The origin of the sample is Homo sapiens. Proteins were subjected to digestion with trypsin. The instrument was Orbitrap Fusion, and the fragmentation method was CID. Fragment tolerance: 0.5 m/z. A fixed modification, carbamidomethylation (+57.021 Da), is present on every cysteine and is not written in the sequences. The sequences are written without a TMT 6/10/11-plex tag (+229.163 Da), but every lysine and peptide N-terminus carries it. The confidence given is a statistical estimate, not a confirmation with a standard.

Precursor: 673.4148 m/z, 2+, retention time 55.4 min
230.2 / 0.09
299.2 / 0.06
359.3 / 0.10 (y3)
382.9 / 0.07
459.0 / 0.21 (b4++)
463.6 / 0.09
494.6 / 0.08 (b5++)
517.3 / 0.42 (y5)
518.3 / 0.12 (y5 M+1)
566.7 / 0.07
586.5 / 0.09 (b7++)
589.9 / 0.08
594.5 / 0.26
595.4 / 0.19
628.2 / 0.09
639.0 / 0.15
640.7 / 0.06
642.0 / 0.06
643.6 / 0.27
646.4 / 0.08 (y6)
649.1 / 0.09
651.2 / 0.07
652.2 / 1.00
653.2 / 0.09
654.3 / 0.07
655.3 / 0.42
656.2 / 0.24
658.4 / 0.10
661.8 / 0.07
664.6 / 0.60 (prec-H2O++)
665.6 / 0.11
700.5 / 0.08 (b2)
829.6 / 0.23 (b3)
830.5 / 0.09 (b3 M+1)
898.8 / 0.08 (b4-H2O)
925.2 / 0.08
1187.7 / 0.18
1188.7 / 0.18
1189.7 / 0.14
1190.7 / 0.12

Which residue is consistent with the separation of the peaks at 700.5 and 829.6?
Peak-to-peak difference 129.1; matches glutamate (E), residue mass 129.0.

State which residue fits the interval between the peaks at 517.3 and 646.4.
Gap of 129.1 observed, consistent with residue mass 129.0 for glutamate (E).

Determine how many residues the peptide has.
Number of residues: 8.

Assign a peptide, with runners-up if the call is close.
LKESAPSR (high)

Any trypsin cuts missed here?
No cut occurred after K2, so the count is 1.

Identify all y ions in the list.
y3, y5 and y6.